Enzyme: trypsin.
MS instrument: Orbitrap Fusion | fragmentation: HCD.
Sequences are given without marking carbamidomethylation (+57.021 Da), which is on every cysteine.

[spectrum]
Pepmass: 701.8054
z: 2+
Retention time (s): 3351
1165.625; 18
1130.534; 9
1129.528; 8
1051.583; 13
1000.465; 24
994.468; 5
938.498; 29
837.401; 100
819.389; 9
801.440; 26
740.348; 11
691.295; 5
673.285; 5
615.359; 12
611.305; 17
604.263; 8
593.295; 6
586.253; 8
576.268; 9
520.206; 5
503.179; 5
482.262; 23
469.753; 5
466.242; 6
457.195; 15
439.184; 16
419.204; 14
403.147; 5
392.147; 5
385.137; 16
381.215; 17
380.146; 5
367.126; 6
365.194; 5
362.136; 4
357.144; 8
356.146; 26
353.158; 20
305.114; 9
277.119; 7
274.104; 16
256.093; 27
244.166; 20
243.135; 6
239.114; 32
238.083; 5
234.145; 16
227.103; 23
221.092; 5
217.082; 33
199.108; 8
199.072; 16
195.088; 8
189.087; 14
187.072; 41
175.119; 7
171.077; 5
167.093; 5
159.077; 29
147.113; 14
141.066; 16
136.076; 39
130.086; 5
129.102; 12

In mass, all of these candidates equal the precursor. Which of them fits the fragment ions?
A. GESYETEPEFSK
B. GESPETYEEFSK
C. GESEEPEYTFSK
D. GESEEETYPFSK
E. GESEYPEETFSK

Answer E: GESEYPEETFSK. Matched fragment ions of the b and y series: 8 for A, 6 for B, 9 for C, 8 for D and 12 for E.

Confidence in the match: 99%
Fragment ions: y1-H2O at 129.102; y1-NH3 at 130.086; immonium Y at 136.076; y1 at 147.113; a2 at 159.077; b2 at 187.072; int(ES-CO) at 189.087; int(ES-H2O) at 199.072; int(PE-CO) at 199.108; int(ES) at 217.082; int(PE) at 227.103; y2 at 234.145; b3-H2O at 256.093; b3 at 274.104; int(PEE) at 356.146; int(SEY-H2O) at 362.136; int(SEY) at 380.146; y3 at 381.215; b4-H2O at 385.137; b4 at 403.147; y7 2+ at 419.204; int(PEET) at 457.195; y4 at 482.262; y5-H2O at 593.295; int(PEETF) at 604.263; y5 at 611.305; int(PEETFS) at 691.295; y6 at 740.348; y7-H2O at 819.389; y7 at 837.401; y8 at 1000.465